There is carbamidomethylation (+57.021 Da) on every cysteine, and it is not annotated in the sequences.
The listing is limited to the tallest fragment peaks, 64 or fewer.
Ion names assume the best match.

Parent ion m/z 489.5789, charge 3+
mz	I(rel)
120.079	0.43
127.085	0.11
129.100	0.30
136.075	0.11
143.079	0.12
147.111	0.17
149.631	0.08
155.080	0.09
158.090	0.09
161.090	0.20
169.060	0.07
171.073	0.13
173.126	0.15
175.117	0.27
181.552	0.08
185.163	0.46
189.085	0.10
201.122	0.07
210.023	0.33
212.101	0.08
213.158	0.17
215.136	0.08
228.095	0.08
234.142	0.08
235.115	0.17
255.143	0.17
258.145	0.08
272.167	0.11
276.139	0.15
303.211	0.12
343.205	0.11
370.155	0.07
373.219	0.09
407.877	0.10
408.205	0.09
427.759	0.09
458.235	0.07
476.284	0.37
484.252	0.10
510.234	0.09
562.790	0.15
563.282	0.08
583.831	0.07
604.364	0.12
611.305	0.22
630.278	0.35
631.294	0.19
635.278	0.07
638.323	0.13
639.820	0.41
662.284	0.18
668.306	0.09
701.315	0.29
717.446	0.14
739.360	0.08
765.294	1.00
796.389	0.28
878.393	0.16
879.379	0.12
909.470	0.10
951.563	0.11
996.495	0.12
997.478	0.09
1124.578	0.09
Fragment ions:
- 147.111: y1
- 303.211: y2
- 638.323: y5
- 739.360: y6
- 796.389: y7
- 909.470: y8
- 996.495: y9
- 1124.578: y11
- 562.790: y11++
- 611.305: y12++
- 407.877: y12+++
- 639.820: y13++
- 189.085: b2
- 129.100: y1-H2O
- 563.282: y4-H2O
- 171.073: b2-H2O
- 228.095: b3-H2O
- 161.090: a2
- 212.101: internal GPG
- 258.145: internal SLG
- 136.075: Y immonium
Peptide call: STGPGASLGTGYDRK (confidence 99%)
Error: -0.9 ppm | Matched intensity: 30% | Bond coverage: 10 of 14 | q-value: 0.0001 | Protein: Claudin-3 (CLDN3, O15551) | Species: Homo sapiens | Neutral mass: 1465.715 Da | Residues whose order the peaks leave open: S1-T2, G5-A6, G11-D13

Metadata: Biological source: Homo sapiens. The digestion used trypsin. Note that the data were acquired on Orbitrap Eclipse with HCD fragmentation.